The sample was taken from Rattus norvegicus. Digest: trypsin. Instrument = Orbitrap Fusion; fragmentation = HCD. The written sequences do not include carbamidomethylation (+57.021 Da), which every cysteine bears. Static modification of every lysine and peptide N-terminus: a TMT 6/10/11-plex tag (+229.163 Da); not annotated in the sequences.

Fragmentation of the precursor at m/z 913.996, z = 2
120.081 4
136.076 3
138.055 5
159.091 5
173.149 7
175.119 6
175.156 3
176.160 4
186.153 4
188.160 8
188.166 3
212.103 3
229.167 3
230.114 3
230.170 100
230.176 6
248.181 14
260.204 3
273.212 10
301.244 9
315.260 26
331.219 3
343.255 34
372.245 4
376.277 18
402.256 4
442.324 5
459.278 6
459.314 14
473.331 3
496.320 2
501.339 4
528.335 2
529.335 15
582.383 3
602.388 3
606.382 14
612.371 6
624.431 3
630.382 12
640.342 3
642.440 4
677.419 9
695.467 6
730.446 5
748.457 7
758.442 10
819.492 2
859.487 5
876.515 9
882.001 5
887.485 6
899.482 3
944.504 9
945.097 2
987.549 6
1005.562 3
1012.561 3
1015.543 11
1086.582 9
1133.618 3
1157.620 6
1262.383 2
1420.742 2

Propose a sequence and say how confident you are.
LWTQEGAAAFM[Oxidation]K
Estimated probability: 0.99
Runners-up: none found

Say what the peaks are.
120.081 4 immonium F
136.076 3 ?
138.055 5 ?
159.091 5 immonium W
173.149 7 ?
175.119 6 ?
175.156 3 ?
176.160 4 ?
186.153 4 ?
188.160 8 ?
188.166 3 ?
212.103 3 ?
229.167 3 ?
230.114 3 ?
230.170 100 cleaved tag
230.176 6 ?
248.181 14 ?
260.204 3 ?
273.212 10 ?
301.244 9 ?
315.260 26 a1
331.219 3 ?
343.255 34 b1
372.245 4 ?
376.277 18 y1
402.256 4 ?
442.324 5 ?
459.278 6 ?
459.314 14 y2-CH4SO
473.331 3 ?
496.320 2 ?
501.339 4 a2
528.335 2 ?
529.335 15 b2
582.383 3 ?
602.388 3 a3
606.382 14 y3-CH4SO
612.371 6 b3-H2O
624.431 3 ?
630.382 12 b3
640.342 3 ?
642.440 4 ?
677.419 9 y4-CH4SO
695.467 6 ?
730.446 5 a4
748.457 7 y5-CH4SO
758.442 10 b4
819.492 2 y6-CH4SO
859.487 5 a5
876.515 9 y7-CH4SO
882.001 5 p-CH4SO++
887.485 6 b5
899.482 3 ?
944.504 9 b6
945.097 2 ?
987.549 6 a7
1005.562 3 y8-CH4SO
1012.561 3 ?
1015.543 11 b7
1086.582 9 b8
1133.618 3 y9-CH4SO
1157.620 6 b9
1262.383 2 ?
1420.742 2 y11-CH4SO

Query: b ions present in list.
b1, b2, b3, b4, b5, b6, b7, b8 and b9.

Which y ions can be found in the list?
y1.

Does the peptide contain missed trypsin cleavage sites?
No site was missed.